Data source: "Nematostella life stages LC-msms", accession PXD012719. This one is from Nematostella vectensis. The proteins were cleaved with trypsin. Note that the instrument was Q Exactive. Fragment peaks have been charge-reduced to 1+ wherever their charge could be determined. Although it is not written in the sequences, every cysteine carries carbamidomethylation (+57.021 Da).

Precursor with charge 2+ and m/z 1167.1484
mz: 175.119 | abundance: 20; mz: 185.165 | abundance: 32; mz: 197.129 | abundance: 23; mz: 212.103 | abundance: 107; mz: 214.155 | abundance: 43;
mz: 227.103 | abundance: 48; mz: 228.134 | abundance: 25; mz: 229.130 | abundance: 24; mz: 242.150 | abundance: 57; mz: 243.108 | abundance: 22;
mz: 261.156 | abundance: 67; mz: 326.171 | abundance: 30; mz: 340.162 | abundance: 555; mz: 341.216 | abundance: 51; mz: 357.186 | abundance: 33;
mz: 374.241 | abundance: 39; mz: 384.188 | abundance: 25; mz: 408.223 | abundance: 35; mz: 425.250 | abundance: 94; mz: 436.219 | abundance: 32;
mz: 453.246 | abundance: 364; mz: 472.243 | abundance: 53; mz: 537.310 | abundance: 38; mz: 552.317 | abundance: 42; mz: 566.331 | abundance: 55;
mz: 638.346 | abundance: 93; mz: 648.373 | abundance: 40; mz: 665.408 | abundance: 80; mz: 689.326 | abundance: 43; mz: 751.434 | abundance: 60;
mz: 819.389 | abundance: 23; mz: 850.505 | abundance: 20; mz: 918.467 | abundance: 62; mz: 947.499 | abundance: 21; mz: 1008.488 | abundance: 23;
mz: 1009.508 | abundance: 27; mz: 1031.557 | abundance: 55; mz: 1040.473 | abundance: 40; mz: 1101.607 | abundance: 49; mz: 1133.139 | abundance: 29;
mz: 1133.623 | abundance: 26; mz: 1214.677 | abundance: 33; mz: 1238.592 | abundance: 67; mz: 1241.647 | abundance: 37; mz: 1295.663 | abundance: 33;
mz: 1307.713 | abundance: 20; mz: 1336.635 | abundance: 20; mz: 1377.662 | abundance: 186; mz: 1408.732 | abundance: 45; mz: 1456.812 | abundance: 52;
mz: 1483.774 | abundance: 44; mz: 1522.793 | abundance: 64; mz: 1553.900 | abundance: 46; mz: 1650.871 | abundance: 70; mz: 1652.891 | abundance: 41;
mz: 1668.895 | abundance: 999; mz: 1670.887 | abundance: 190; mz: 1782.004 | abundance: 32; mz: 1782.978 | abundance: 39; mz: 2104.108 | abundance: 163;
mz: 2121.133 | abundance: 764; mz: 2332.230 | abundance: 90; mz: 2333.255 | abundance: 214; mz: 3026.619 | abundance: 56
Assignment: LVPNQIPDEIINHVITYLNK (confidence 99%)
Molecular formula: C107H173N27O31; Calculated monoisotopic mass: 2332.2791 Da; Precursor mass error: +1.4 ppm; Cleavages seen: 12 of 19; Precursor neutral mass: 2332.282 Da
Annotated peaks:
185.165  a2
197.129  int. VP
212.103  int. PN
214.155  int. QI-28
228.134  int. IN
242.150  int. QI
243.108  int. NQ
261.156  y2
326.171  int. IPD
340.162  int. PNQ
374.241  y3
453.246  int. PNQI
537.310  y4
552.317  b5
638.346  y5
648.373  b6-17
665.408  b6
751.434  y6
850.505  y7
1101.607  y9
1214.677  y10
1456.812  y12
1483.774  b13
1650.871  y14-18
1668.895  y14
1782.004  y15
2104.108  y18-17
2121.133  y18